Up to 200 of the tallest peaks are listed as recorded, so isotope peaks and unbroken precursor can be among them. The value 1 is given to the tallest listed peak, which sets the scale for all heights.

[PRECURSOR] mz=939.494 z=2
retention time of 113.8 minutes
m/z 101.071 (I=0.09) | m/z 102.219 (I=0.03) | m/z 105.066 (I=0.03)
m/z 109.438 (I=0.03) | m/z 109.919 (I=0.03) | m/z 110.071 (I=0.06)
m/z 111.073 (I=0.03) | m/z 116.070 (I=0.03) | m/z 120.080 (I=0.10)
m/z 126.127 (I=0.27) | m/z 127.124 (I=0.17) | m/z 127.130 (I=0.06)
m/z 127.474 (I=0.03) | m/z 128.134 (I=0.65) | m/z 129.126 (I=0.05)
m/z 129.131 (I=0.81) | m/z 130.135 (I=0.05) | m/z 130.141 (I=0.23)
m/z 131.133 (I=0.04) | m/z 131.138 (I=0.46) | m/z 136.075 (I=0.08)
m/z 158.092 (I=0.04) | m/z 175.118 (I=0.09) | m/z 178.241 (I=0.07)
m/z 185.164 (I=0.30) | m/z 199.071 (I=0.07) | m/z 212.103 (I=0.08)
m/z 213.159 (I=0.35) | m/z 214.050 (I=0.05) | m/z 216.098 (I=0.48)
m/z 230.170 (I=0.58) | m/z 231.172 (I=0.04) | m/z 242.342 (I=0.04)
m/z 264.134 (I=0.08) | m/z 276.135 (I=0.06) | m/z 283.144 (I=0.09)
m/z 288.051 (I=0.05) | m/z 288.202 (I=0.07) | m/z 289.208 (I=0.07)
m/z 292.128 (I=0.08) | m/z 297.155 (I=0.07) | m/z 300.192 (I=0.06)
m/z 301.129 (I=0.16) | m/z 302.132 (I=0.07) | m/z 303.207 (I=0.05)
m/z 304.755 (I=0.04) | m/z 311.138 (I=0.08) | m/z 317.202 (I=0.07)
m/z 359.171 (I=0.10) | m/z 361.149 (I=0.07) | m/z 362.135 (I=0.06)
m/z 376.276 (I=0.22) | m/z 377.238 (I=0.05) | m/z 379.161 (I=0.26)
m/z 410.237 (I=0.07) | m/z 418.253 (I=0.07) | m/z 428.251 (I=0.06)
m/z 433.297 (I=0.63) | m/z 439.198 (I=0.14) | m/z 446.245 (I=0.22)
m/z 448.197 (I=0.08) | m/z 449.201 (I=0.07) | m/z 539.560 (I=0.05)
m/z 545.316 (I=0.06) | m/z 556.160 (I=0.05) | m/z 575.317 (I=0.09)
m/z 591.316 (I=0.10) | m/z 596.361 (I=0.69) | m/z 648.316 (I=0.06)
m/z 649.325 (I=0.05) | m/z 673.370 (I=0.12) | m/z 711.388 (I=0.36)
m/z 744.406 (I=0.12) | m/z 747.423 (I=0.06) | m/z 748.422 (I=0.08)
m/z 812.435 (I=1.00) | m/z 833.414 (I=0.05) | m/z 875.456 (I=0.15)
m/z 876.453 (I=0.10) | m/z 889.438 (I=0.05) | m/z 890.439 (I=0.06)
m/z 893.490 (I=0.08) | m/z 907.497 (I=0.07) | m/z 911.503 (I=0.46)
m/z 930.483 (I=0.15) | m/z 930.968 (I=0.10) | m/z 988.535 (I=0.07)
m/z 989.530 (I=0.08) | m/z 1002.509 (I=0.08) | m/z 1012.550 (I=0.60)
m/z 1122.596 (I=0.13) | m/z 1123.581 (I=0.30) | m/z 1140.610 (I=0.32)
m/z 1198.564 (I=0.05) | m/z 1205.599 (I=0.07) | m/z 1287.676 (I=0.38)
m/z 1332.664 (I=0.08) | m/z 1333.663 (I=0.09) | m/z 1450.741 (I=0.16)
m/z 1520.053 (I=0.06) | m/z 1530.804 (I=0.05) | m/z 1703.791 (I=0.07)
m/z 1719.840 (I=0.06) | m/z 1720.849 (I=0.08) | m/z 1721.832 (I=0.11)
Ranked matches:
  LVSQYFQTVTDYGK[TMT6plex] 99%
Modified residues: a TMT 6/10/11-plex tag on K14
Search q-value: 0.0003
Protein: Apolipoprotein A-II (APOA2, A0ABI7XX38)
Organism: Felis catus
Measured neutral mass: 1876.973 Da
Annotated peaks:
376.28	y1
433.30	y2
596.36	y3
711.39	y4
812.44	y5
911.50	y6
1012.55	y7
1140.61	y8
1287.68	y9
1450.74	y10
833.41	y12++
213.16	b2
300.19	b3
428.25	b4
591.32	b5
893.49	y6-H2O
1122.60	y8-H2O
1123.58	y8-NH3
410.24	b4-H2O
185.16	a2
930.48	p-H2O++
216.10	SQ internal
264.13	QY-CO internal
276.14	FQ internal
283.14	YF-CO internal
292.13	QY internal
311.14	YF internal
361.15	SQY-H2O internal
379.16	SQY internal
439.20	QYF internal
101.07	imm Q
120.08	imm F
136.08	imm Y
230.17	tag ion
126.13	reporter
127.12	reporter
127.13	reporter
128.13	reporter
129.13	reporter
129.13	reporter
130.14	reporter
130.14	reporter
131.13	reporter
131.14	reporter
231.17	tag ion isotope

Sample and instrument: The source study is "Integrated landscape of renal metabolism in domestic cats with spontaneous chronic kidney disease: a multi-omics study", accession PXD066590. Sample species: Felis catus. Recorded for this sample: material: kidney medulla. The proteins were cleaved with trypsin. MS instrument: Orbitrap Fusion Lumos.